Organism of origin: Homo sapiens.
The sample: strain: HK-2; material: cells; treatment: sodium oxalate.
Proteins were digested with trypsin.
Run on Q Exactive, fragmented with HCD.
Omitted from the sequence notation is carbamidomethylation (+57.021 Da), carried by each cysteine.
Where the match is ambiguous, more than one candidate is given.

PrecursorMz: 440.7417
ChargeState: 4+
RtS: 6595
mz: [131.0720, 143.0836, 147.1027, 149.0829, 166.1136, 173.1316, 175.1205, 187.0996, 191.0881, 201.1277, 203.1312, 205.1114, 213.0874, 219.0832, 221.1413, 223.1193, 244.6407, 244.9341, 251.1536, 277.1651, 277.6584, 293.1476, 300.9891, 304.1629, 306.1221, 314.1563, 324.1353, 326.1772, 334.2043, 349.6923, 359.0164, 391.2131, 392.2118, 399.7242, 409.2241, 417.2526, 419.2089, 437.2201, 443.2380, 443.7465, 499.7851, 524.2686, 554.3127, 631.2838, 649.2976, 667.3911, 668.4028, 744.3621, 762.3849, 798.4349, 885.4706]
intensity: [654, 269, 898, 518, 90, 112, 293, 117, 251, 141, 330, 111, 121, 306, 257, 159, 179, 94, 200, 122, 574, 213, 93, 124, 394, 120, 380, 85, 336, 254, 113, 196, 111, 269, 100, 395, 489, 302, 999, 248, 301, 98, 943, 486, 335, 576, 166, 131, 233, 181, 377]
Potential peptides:
1. EGHLPDLLSMIHIER | 0.99
Formula: C77H126N22O23S; Precursor error: +16.5 ppm; Matched intensity: 63%; Bond coverage: 11 of 14; Taxon: Homo sapiens; Neutral mass: 1758.938 Da
Labelled peaks: {"y1": 175.1205, "int SM-CO": 191.0881, "int PD": 213.0874, "int SM": 219.0832, "int HL": 251.1536, "y4^2": 277.6584, "y2": 304.1629, "b3-H2O": 306.1221, "b3": 324.1353, "int LPD": 326.1772, "y5^2": 334.2043, "y6-NH3^2": 391.2131, "y6^2": 399.7242, "a4": 409.2241, "y3": 417.2526, "b4-H2O": 419.2089, "b4": 437.2201, "y7^2": 443.2380, "y8^2": 499.7851, "y4": 554.3127, "b6-H2O": 631.2838, "b6": 649.2976, "y5": 667.3911, "b7-H2O": 744.3621, "b7": 762.3849, "y6": 798.4349, "y7": 885.4706}